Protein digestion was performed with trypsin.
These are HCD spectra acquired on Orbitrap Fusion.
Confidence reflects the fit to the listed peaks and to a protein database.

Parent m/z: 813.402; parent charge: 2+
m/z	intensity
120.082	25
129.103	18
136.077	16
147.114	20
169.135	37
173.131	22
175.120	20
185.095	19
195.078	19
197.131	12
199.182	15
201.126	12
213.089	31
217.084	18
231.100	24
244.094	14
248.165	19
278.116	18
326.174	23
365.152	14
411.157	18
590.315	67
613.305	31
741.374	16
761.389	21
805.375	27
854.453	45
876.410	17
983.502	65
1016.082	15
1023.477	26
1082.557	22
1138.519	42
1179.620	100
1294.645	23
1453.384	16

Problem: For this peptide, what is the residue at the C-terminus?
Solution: K = lysine.

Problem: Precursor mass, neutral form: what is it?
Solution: 1624.789 Da, the result of (m/z minus 1.00728) times 2.

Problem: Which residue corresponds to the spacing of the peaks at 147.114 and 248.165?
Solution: Measured gap 101.051 versus residue mass 101.048: a match to threonine (T).

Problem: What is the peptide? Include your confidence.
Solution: ETTDPVELQSFMTK - 99%

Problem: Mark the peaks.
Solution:
y(10) 1179.62
y(10)++ 590.32
y(8) 983.50
y(7) 854.45
PV-CO internal 169.14
y(5) 613.31
b(2)-H2O 213.09
immonium F 120.08
b(2) 231.10
PVE internal 326.17
y(11) 1294.65
y(9) 1082.56
y(1) 147.11
y(2) 248.17
y(1)-H2O 129.10
TD internal 217.08
y(6) 741.37
PV internal 197.13